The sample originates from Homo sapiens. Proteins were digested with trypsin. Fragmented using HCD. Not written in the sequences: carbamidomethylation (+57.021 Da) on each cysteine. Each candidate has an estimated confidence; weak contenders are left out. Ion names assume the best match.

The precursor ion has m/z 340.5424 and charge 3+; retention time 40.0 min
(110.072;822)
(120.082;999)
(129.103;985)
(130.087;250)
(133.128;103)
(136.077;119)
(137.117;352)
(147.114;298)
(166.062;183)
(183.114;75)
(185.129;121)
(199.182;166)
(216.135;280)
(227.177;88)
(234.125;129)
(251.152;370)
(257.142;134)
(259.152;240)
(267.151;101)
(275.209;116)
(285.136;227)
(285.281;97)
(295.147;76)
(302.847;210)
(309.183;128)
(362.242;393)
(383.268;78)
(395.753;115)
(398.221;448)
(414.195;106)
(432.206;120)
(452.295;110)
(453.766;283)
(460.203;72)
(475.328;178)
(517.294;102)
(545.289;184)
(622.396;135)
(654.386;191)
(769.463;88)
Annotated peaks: 110.072: Imm-H, 120.082: Imm-F, 129.103: y1-H2O, 130.087: y1-NH3, 147.114: y1, 216.135: int. SK, 251.152: b2, 257.142: int. HF-CO, 267.151: int. FF-CO, 275.209: y2, 285.136: int. HF, 295.147: int. FF, 302.847: y7³⁺, 362.242: y3, 398.221: b3, 432.206: int. HFF, 453.766: y7²⁺, 475.328: y4, 517.294: a4, 545.289: b4, 622.396: y5, 769.463: y6
Candidate: IHFFLSKK
Reliability: 0.99
Next best: none close
Monoisotopic mass: 1018.5964 Da | Intensity explained: 73% | Source protein: Protein DEK (DEK, P35659)